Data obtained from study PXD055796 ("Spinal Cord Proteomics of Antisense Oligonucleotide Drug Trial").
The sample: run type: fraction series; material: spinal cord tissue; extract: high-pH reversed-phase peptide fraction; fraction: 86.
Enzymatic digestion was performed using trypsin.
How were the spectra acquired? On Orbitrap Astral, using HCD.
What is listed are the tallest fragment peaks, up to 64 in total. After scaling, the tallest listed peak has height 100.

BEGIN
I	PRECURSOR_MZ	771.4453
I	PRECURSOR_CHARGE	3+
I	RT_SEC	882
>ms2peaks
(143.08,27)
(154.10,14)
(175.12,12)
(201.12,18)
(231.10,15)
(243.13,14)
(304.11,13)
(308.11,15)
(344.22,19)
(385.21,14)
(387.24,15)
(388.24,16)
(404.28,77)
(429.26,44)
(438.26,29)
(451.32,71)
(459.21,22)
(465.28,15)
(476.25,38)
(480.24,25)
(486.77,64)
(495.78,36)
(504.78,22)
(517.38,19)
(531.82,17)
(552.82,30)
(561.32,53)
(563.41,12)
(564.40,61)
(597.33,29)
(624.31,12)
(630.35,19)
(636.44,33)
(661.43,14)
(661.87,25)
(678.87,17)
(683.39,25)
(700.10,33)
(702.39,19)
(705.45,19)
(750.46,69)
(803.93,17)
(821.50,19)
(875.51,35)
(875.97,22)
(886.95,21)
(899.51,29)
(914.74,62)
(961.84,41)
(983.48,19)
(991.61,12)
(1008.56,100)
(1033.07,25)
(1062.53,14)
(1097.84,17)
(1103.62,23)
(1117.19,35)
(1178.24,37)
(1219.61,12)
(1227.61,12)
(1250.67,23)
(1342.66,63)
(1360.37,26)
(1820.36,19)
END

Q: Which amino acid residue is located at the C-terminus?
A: It is lysine (K).

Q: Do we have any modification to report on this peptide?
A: Yes. The peptide carries the following: a TMTpro tag on the N-terminus and a TMTpro tag on K17.

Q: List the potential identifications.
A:
#1 (tmtpro)-VLSTSTDLEAAVADALK(tmtpro) - 99%

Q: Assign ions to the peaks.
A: int(STD) (304.11), int(LEAA) (385.21), b1 (404.28), y1 (451.32), int(TDLE) (459.21), y8++ (531.82), y2 (564.40), b4 (705.45), y4 (750.46), y5 (821.50), b6-H2O (875.51), y7 (991.61), b7 (1008.56), b8-H2O (1103.62), b9 (1250.67)

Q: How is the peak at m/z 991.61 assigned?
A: For m/z 991.61, the assignment is y7: the last 7 residues (AVADALK), charge 1+.

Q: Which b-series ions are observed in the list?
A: b1, b4, b7 and b9.

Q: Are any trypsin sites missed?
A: None present.

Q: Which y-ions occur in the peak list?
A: y1, y2, y4, y5, y7 and y8.